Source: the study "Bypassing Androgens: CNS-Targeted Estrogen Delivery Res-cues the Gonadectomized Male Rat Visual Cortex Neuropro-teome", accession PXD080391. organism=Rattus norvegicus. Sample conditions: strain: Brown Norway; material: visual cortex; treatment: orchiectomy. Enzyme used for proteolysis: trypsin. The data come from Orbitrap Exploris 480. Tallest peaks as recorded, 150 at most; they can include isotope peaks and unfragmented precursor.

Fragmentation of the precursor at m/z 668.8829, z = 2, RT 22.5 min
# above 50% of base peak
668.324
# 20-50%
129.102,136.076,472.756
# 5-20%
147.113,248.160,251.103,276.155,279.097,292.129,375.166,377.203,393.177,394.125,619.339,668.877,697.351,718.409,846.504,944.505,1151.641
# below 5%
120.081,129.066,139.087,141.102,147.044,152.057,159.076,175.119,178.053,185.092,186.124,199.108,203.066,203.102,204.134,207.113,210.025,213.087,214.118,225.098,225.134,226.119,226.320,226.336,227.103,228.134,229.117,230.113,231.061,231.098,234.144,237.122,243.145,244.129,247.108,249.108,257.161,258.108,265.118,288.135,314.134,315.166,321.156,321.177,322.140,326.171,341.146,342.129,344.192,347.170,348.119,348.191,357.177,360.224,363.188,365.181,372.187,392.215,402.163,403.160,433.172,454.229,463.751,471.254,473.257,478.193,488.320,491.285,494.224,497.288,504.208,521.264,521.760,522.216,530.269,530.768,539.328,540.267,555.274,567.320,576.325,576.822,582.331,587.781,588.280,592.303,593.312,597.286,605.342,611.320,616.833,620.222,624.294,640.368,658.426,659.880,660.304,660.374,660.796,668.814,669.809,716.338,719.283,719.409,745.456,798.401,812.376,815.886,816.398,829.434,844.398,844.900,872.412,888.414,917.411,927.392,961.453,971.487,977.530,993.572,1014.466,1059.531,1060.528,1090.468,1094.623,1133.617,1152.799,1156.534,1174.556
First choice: GKGTFTSGLKGGVK (prob. 99%)
Monoisotopic mass: 1335.7510 Da; Mass error: +0.1 ppm; Intensity explained: 17%; Bond coverage: 10 of 13; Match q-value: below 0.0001; Measured neutral mass: 1335.751 Da
Fragment ions: immonium F 120.08; y1-H2O 129.10; y1 147.11; b2 186.12; b3-H2O 225.13; b3-NH3 226.12; b3 243.15; b4 344.19; y4 360.22; y5 488.32; y10^2+ 497.29; y12-H2O^2+ 567.32; y12^2+ 576.33; y12^2+ isotope 576.82; b6 592.30; y13^2+ 640.37; y7 658.43; p-H2O^2+ 659.88; y8 745.46; y9 846.50; y10 993.57; y11 1094.62; y12 1151.64
Apparently also in the isolation window: YDDPEVQKDTK, 2+, precursor 669.31. Ions: y2 248.16; b2 279.10; y3 363.19; b3 394.13; y4 491.29; y5 619.34; b5 620.22; y6 718.41; b6 719.28; y8 944.51; y9 1059.53; b9 1090.47; y10 1174.56